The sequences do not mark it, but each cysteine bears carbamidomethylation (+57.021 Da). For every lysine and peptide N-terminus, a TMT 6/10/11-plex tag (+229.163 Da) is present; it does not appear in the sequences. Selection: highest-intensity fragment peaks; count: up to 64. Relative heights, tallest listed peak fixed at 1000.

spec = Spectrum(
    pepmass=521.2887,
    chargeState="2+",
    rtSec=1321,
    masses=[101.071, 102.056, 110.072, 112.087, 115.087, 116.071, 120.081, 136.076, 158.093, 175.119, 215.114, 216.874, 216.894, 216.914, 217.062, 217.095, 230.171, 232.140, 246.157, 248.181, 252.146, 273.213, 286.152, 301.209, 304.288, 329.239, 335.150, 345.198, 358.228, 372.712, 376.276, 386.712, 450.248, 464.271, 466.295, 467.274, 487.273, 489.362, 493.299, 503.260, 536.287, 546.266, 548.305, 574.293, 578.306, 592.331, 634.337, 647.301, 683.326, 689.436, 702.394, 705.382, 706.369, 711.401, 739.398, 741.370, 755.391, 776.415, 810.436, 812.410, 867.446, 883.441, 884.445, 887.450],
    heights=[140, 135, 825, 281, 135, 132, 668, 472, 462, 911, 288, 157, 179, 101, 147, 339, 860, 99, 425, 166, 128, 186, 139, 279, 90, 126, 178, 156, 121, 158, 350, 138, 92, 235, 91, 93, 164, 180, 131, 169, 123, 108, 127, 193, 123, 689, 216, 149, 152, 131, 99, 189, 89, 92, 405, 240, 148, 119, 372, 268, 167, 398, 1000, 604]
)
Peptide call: AYQFAGR (99%)
Modified residues: only the fixed ones
Chemical formula: C45[13C]4H73N12[15N]O12
Matched intensity: 43%
Bonds covered: 6 of 6
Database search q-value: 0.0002
From protein: ER membrane protein complex subunit 2 (Emc2, B0BNG0)
Neutral mass: 1040.563 Da
Residues the ladder does not order: none
Assignments: 175.119 y1 | 230.171 tag ion | 592.331 b3 | 120.081 imm. F | 136.076 imm. Y | 158.093 y1-NH3 | 739.398 b4 | 810.436 b5 | 215.114 y2-NH3 | 112.087 imm. R-NH3 | 301.209 b1 | 741.370 y6 | 464.271 b2 | 273.213 a1 | 101.071 imm. Q | 286.152 y3-NH3 | 578.306 y5 | 232.140 y2 | 450.248 y4 | 711.401 a4
Likely interfering peptide: QEFAASQAAADAR/3 at m/z 522.27, with 246.157 y2 | 487.273 b2 | 503.260 y5 | 574.293 y6 | 634.337 b3 | 705.382 b4 | 776.415 b5

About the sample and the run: Sample: Rattus norvegicus. Recorded for this sample: material: adenohypophysis; multiplexed conditions: negative control and GnRH (gonadorelin) treated. Digestion: trypsin. Peptides were fragmented with HCD and the spectra were recorded on Q Exactive HF.